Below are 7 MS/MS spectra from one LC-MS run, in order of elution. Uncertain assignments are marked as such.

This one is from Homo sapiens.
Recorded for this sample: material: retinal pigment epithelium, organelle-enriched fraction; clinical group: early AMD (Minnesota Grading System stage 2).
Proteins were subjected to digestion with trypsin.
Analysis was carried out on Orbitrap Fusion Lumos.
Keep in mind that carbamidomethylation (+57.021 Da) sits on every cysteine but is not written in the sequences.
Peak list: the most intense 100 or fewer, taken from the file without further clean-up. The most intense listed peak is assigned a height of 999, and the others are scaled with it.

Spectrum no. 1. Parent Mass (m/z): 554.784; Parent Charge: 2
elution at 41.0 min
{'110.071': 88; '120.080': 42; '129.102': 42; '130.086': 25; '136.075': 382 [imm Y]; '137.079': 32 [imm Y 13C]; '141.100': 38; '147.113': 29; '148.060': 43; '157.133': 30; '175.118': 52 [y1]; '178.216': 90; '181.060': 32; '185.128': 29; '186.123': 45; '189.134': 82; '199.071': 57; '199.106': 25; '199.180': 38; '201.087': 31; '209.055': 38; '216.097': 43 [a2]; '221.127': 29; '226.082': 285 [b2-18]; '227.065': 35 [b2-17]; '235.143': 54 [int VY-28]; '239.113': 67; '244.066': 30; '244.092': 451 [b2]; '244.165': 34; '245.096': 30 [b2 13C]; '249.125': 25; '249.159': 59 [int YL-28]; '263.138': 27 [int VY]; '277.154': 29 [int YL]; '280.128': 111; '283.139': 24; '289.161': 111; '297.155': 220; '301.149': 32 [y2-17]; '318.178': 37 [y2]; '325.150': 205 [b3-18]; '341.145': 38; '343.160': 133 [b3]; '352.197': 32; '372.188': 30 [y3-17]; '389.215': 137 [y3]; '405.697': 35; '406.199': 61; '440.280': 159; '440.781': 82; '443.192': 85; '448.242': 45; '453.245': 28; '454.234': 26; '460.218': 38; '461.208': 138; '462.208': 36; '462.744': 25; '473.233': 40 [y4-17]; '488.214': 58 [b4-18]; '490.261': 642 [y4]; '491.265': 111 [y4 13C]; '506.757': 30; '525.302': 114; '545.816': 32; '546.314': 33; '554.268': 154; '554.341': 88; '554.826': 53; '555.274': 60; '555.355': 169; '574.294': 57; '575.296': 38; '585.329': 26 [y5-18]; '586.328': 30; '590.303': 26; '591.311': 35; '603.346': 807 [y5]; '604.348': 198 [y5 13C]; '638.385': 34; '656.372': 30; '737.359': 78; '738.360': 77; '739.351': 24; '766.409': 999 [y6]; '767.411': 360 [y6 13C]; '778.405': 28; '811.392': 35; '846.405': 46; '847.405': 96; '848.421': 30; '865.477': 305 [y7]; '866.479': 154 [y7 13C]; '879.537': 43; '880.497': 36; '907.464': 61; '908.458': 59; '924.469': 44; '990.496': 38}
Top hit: ENVYLTAE(+14.02)R
Confidence: more likely than not
Also possible: ENVYLTAER(+14.02) (less likely)
The peaks do not settle the modification site.
Neutral mass: 1107.553 Da

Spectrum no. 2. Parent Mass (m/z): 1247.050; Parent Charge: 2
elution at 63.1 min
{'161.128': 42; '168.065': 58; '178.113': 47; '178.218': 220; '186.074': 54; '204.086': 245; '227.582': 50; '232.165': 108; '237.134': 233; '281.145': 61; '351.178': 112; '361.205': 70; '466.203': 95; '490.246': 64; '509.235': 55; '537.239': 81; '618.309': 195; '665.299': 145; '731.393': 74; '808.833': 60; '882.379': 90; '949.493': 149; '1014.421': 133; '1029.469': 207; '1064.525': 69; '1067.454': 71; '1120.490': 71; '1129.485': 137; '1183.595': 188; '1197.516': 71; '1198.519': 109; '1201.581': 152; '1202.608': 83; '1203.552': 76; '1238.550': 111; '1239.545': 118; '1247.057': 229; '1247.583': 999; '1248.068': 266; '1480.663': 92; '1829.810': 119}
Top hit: no peptide assigned
Neutral mass: 2492.085 Da

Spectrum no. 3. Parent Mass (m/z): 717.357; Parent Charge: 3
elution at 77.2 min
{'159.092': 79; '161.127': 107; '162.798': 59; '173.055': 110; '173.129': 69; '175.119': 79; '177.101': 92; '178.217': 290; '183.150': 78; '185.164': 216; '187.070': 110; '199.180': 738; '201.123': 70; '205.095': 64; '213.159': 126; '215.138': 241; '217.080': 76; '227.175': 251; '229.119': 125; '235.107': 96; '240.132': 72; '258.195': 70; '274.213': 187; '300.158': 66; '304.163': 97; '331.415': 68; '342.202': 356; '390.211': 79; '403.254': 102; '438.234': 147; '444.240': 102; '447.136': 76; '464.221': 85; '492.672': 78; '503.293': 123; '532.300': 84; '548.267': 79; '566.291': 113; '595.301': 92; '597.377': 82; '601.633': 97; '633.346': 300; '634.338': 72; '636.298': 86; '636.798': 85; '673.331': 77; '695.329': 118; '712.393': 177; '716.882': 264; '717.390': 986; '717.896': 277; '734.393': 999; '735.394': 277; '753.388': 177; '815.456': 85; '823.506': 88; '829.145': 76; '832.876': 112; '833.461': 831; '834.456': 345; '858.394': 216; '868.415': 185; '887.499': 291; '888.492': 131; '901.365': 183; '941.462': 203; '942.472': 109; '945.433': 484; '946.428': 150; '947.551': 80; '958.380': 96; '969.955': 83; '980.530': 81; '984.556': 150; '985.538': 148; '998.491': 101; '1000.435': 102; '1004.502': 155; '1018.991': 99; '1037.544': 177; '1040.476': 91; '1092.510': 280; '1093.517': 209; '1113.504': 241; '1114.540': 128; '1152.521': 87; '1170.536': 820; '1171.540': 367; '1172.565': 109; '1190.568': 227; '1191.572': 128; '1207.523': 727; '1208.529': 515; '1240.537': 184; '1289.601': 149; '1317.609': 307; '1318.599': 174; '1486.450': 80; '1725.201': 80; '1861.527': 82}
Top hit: no peptide assigned
Neutral mass: 2149.049 Da

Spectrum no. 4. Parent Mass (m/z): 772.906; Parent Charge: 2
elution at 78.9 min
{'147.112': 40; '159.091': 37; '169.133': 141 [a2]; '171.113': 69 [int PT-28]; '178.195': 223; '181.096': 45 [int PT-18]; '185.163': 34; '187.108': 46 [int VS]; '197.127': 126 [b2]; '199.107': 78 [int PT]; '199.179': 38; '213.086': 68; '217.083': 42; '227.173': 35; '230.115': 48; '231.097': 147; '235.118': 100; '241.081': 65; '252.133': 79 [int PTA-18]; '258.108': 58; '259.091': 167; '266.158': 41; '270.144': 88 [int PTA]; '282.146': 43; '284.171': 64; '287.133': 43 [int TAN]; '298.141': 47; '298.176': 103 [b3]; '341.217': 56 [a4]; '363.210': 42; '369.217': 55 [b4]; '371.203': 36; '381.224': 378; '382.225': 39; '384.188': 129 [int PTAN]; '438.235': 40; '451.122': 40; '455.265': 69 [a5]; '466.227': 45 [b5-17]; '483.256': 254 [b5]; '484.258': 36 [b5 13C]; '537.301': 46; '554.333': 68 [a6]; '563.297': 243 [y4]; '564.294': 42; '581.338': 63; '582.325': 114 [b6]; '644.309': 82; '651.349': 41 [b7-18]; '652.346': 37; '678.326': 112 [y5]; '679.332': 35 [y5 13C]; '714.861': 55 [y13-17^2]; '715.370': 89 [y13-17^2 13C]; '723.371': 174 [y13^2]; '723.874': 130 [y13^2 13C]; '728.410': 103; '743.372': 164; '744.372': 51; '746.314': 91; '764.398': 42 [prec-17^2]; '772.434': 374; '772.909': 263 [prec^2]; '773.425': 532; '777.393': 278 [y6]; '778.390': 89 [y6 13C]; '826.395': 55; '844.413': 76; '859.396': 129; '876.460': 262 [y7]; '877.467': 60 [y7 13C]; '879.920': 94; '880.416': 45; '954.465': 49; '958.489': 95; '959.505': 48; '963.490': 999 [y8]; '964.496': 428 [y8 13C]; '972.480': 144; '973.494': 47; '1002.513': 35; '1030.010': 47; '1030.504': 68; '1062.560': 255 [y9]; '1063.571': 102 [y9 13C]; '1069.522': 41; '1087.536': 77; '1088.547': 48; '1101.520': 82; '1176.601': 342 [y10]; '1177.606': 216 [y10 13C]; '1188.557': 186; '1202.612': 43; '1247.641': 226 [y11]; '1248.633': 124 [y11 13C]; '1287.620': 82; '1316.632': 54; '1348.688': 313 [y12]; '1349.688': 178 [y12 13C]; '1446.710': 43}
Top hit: VPTANVSVVDLTCR(+14.02)
Confidence: highly likely
Also possible: nothing close
Explained intensity: 57% | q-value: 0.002 | Neutral mass: 1543.797 Da

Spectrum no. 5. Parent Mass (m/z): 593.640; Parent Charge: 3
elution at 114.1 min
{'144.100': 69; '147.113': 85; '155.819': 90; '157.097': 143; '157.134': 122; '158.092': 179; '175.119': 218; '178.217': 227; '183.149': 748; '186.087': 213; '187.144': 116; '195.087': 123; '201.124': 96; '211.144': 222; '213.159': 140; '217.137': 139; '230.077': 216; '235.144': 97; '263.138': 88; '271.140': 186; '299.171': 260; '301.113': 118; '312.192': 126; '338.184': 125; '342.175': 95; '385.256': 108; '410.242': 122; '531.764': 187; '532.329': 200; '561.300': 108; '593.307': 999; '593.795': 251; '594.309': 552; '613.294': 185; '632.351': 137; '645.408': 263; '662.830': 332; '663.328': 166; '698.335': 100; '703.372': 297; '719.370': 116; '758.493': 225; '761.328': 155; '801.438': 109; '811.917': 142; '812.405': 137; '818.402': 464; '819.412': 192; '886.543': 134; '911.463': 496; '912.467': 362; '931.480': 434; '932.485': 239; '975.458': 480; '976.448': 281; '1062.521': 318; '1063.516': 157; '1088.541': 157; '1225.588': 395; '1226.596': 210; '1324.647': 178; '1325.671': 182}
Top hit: unassigned
Neutral mass: 1777.898 Da

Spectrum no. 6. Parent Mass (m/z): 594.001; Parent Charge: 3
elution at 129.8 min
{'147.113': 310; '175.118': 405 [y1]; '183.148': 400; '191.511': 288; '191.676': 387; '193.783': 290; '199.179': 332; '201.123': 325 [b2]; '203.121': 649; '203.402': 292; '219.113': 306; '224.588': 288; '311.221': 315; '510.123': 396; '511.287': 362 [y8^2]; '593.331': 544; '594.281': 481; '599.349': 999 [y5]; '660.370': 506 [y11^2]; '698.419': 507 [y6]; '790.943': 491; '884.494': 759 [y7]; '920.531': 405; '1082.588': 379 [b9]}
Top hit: VTFLGLQHWVPE(+14.02)LAR
Confidence: highly likely
Also possible: nothing close
Explained intensity: 41% | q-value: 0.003 | Neutral mass: 1778.981 Da

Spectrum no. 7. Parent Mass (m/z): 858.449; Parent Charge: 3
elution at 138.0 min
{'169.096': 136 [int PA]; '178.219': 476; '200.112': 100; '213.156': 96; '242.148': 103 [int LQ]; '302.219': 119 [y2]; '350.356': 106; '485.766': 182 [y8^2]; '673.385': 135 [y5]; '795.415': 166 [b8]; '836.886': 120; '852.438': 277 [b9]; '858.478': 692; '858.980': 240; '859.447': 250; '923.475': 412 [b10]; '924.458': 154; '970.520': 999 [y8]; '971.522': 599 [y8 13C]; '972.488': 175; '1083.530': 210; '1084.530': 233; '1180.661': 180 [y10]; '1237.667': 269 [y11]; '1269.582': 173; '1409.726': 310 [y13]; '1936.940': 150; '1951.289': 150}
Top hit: AATHGLMLGALQGDGPLPAELEELR(+14.02)
Confidence: less likely
Also possible: AATHGLMLGALQGDGPLPAELE(+14.02)ELR (less likely); AATHGLMLGALQGDGPLPAELEE(+14.02)LR (less likely)
The peaks do not settle the modification site.
Neutral mass: 2572.325 Da